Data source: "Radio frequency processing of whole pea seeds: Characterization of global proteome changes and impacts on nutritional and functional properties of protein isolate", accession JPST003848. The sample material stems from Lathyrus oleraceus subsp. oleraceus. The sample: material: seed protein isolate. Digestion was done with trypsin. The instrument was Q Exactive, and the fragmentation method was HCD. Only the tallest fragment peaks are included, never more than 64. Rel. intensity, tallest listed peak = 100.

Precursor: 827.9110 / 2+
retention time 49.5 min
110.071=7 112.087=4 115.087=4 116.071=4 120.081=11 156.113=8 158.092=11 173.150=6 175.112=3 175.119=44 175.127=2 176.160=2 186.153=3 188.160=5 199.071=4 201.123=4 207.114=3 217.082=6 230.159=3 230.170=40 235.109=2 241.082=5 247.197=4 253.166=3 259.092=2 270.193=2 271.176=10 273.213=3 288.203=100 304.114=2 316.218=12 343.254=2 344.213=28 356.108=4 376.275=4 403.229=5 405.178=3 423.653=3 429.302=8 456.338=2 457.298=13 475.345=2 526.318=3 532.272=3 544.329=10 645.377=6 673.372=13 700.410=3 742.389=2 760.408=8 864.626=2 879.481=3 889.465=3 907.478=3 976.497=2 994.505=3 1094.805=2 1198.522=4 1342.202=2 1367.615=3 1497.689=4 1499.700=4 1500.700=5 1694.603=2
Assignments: y1 (175.119); y2 (288.203); y3 (403.229); y4 (532.272); y10 (1198.522); b1 (344.213); b2 (457.298); b3 (544.329); b4 (673.372); b5 (760.408); b6 (907.478); b7 (994.505); b10 (1367.615); y1-17 (158.092); y2-18 (270.193); y2-17 (271.176); b3-18 (526.318); b5-18 (742.389); b6-18 (889.465); b7-18 (976.497); a1 (316.218); a2 (429.302); a4 (645.377); a6 (879.481); int SE-18 (199.071); int LS (201.123); int SF-28 (207.114); int SE (217.082); int SF (235.109); int EE-18 (241.082); int EE (259.092); int SES (304.114); imm. R-17 (112.087); imm. F (120.081); intact tag (230.170)
Best hit: [TMT6plex]-NLSESFSEEDLR
P(correct): 99%
Competing matches: n/a
Elemental formula: C67[13C]4H112N17[15N]O27
Theoretical neutral mass: 1653.8049 Da
Error: +1.5 ppm
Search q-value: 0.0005
Protein: Polyadenylate-binding protein (KIW84_060351, A0A9D4W2D5)
Organism: Pisum sativum
Observed mass: 1653.807 Da